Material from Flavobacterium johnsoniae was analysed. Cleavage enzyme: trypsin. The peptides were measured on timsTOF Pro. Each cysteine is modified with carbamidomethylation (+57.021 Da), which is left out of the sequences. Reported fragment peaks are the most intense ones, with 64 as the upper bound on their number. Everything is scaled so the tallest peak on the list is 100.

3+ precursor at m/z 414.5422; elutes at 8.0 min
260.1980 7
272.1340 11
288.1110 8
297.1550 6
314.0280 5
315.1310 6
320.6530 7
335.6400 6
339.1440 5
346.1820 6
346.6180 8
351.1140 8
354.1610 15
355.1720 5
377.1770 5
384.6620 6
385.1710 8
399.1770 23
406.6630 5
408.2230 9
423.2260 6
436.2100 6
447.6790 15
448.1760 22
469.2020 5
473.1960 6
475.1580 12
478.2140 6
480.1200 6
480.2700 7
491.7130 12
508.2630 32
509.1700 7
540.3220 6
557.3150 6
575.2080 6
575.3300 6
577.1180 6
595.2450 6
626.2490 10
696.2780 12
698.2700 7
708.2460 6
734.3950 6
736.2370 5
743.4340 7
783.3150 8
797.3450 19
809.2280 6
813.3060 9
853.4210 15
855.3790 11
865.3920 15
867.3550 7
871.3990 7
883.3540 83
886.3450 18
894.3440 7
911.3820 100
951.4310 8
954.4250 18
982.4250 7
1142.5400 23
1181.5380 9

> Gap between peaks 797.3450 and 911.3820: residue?
The gap amounts to 114.0370; the matching residue is asparagine (N) at residue mass 114.0429.

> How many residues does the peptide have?
A total of 10 residues.

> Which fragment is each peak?
260.20 is y2; 436.21 is y7++; 1142.54 is y9; 508.26 is b4; 797.35 is b6; 399.18 is b6++; 911.38 is b7; 982.43 is b8; 491.71 is b8++; 894.34 is b7-NH3; 447.68 is b7-NH3++; 480.27 is a4; 954.43 is a8; 315.13 is internal-ENA

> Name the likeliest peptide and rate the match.
VDRHCENALK
Confidence in the match: near certain
Could also be: none

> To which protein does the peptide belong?
O-succinylhomoserine sulfhydrylase (metZ, A5FJU8), residues 261 to 270.

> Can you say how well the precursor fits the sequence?
Theoretical m/z 414.5400; mass error +5.2 ppm.

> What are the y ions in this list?
y2, y7 and y9.